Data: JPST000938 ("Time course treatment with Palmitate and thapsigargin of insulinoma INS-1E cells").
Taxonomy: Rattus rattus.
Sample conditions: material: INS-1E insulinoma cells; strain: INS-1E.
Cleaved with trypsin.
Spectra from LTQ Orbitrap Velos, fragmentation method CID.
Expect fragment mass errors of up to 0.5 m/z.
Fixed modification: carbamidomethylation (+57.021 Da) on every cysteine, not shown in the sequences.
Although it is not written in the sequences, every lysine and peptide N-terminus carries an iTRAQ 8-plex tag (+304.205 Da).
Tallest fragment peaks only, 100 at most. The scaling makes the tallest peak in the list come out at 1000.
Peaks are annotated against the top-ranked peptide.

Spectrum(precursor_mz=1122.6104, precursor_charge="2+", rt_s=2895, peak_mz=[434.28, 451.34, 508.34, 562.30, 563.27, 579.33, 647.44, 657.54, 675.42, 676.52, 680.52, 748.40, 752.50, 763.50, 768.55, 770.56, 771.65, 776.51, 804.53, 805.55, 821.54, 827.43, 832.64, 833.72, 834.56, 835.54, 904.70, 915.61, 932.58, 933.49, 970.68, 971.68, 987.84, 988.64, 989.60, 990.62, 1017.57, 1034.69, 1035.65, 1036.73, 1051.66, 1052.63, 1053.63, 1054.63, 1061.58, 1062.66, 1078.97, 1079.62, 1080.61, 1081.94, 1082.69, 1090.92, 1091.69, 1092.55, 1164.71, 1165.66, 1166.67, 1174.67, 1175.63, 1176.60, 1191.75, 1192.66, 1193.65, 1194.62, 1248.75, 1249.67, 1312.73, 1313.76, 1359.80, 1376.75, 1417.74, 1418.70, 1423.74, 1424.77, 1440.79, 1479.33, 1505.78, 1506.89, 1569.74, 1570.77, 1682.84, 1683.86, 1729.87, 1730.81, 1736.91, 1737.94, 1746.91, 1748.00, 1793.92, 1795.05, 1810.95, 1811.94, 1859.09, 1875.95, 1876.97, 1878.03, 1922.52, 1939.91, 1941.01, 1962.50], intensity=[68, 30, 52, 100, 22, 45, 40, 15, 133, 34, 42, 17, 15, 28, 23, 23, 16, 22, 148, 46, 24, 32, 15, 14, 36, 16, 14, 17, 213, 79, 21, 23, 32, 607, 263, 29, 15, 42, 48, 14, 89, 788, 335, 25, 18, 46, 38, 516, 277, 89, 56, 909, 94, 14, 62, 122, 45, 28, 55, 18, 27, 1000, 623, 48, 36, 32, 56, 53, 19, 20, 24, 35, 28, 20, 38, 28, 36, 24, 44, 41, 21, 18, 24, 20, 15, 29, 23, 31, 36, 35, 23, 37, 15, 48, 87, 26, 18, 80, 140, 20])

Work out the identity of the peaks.
1192.66: b7, 1052.63: y7, 1193.65: b7+i, 1079.62: b6, 1053.63: y7+i, 1080.61: b6+i, 932.58: b5, 804.53: b4, 675.42: b3, 1165.66: y8, 562.30: b2, 1051.66: a6, 933.49: b5+i, 1164.71: a7, 1312.73: y9, 1175.63: b7-NH3, 1313.76: y9+i, 508.34: y2, 1035.65: y7-NH3, 1062.66: b6-NH3, 805.55: b4+i, 1166.67: y8+i, 579.33: y3, 680.52: y4, 647.44: a3, 1440.79: y10, 676.52: b3+i, 827.43: y5, 451.34: y1, 1423.74: y10-NH3, 1174.67: b7-H2O, 1417.74: b9, 1810.95: y13, 776.51: a4, 563.27: b2+i, 1682.84: y12, 1424.77: y10-NH3+i, 1061.58: b6-H2O, 1176.60: b7-NH3+i, 1683.86: y12+i, 1736.91: b12, 1036.73: y7-NH3+i

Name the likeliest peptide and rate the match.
{"EQIEQFIPQM(ox)TAGK": "almost certain, 99%"}

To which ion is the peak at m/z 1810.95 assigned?
m/z 1810.95, ion y13, the last 13 residues (QIEQFIPQMTAGK), charge 1+.

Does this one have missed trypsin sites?
Missed cleavages: none.

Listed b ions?
b2, b3, b4, b5, b6, b7, b9 and b12.

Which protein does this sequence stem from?
Long-chain specific acyl-CoA dehydrogenase, mitochondrial (Acadl, P15650, Rattus norvegicus), residues 152 to 165.